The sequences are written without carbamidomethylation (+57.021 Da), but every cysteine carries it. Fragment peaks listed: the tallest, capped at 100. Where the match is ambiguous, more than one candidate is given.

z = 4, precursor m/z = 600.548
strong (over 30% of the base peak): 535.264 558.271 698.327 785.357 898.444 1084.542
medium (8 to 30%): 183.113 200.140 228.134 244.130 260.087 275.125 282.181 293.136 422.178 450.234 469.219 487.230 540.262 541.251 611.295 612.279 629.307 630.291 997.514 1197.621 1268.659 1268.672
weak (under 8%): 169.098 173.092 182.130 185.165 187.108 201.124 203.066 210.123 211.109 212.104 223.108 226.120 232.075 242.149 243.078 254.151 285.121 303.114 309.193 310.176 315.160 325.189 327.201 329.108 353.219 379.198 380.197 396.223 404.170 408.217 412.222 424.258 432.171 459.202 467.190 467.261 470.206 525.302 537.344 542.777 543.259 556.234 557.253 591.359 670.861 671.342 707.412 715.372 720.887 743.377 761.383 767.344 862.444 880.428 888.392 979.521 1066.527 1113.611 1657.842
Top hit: QVVCAASDGATAALSVISYLEHH, firm, 99%
Modified residues: only the fixed ones | Chemical formula: C103H163N29O35S | Monoisotopic mass: 2398.1587 Da | Share of listed intensity explained: 80% | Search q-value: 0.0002 | Protein: Thioredoxin reductase (trxB, P56431) | Protein positions: 289-311 | Neutral mass: 2398.163 Da
Assigned peaks: int. SV-H2O = 169.10 | int. AT = 173.09 | int. LS-H2O = 183.11 | int. SV = 187.11 | a2 = 200.14 | int. LS = 201.12 | int. SD = 203.07 | b2-H2O = 210.12 | b2-NH3 = 211.11 | int. ATA-H2O = 226.12 | b2 = 228.13 | int. CA = 232.08 | int. ATA = 244.13 | int. SDG = 260.09 | y2-H2O = 275.13 | y2 = 293.14 | int. CAA = 303.11 | b3-H2O = 309.19 | b3-NH3 = 310.18 | b3 = 327.20 | y3-H2O = 404.17 | y3 = 422.18 | b4-H2O = 469.22 | b4-NH3 = 470.21 | b4 = 487.23 | y4 = 535.26 | b5-H2O = 540.26 | b5-NH3 = 541.25 | y9++ = 542.78 | int. YLEH = 543.26 | b5 = 558.27 | b6-H2O = 611.30 | b6-NH3 = 612.28 | b6 = 629.31 | y5 = 698.33 | y13++ = 720.89 | y6-H2O = 767.34 | y6 = 785.36 | y7-H2O = 880.43 | b9 = 888.39 | y7 = 898.44 | y8 = 997.51 | y9-H2O = 1066.53 | y9 = 1084.54 | y10 = 1197.62 | y11 = 1268.66

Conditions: The sample: organism: Helicobacter pylori. The sample was digested using trypsin.